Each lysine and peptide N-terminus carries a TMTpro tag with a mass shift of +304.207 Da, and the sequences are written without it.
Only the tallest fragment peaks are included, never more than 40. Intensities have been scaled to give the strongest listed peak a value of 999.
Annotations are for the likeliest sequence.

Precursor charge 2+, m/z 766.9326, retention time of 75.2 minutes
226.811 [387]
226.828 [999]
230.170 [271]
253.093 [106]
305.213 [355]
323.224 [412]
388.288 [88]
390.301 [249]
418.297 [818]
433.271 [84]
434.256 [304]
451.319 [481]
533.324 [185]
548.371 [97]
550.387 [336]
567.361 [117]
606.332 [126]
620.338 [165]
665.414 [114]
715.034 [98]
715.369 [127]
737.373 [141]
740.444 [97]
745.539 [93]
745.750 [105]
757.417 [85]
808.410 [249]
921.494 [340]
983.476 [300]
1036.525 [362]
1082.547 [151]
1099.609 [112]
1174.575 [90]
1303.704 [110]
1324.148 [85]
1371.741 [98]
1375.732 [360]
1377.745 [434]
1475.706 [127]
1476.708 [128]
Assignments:
451.32: y1 +K
550.39: y2 +V
665.41: y3 +D
1099.61: y6 +WFT
434.26: b1 +Q(+0.98)
620.34: b2 +W
983.48: b5 +FTD
1082.55: b6 +V
305.21: intact tag
Best hit: Q(+0.98)WFTDVK
Estimated probability: 99%
Error: -1.6 ppm
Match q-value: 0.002
Precursor neutral mass: 1531.851 Da

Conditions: Protease: trypsin. Which instrument? Orbitrap Fusion Lumos.